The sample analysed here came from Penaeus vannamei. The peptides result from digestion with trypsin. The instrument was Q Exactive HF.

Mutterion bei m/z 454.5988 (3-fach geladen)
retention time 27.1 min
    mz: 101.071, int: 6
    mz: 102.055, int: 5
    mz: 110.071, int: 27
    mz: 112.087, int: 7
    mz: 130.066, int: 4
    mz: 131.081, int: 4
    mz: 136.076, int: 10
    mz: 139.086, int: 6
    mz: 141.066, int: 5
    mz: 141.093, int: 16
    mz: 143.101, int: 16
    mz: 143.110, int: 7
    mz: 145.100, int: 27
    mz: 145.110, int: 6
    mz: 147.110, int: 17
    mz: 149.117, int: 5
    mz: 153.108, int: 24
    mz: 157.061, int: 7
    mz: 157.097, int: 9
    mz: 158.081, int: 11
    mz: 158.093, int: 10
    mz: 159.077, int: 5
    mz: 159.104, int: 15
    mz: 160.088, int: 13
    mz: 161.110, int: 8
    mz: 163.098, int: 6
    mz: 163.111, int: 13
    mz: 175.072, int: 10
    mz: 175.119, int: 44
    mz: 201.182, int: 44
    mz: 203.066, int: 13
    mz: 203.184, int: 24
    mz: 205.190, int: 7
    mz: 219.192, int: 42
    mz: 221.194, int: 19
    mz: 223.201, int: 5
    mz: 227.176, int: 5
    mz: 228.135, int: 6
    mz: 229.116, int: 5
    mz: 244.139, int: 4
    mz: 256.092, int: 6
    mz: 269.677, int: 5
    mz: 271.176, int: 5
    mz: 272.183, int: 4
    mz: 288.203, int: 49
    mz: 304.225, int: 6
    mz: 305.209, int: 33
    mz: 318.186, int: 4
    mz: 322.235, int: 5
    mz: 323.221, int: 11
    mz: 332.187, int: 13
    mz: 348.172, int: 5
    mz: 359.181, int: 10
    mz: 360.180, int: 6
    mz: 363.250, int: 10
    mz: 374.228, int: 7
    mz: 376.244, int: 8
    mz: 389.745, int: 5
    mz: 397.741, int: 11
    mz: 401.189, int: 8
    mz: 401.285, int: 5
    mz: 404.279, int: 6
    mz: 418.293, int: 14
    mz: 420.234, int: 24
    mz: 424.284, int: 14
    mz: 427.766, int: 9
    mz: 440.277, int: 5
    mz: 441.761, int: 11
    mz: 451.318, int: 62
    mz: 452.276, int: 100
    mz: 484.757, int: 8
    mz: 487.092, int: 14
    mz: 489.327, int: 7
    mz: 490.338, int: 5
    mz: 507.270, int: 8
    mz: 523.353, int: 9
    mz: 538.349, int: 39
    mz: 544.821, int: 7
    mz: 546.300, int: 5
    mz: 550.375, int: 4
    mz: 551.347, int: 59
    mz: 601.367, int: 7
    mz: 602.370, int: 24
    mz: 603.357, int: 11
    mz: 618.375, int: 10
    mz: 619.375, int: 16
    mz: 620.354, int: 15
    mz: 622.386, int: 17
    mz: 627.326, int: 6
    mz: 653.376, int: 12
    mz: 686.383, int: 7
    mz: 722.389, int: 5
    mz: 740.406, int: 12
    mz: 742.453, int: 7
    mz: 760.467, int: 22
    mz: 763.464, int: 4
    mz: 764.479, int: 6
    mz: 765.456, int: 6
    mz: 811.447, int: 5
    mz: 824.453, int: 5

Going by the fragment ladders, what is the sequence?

A neutral mass of 1360.775 Da follows from the precursor at m/z 454.5988 with charge 3+.

y ions read from the C-terminal end; the starting point is water plus a proton (19.018):
y1 451.318: +432.300 = K(+304.21)
y2 538.349: +87.031 = S
y3 653.376: +115.027 = D
y4 740.406: +87.030 = S
y5 811.447: +71.041 = A
From the final y ion to the full peptide (MH+): 550.33 = possibly F + V, after taking off the terminal +304.21

Starting from a proton (1.007), the b series reads from the N-terminus:
b1 452.276: +451.269 = F with the terminal +304.21
b2 551.347: +99.071 = V
b3 622.386: +71.039 = A

It matches (+304.21)-FVASDSK(+304.21), which is 1360.781 Da by calculation.

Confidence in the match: 99%
Annotation: 451.32 (y1) | 538.35 (y2) | 269.68 (y2²⁺) | 653.38 (y3) | 740.41 (y4) | 811.45 (y5) | 452.28 (b1) | 551.35 (b2) | 622.39 (b3) | 318.19 (y3-H2O²⁺) | 722.39 (y4-H2O) | 424.28 (a1) | 523.35 (a2)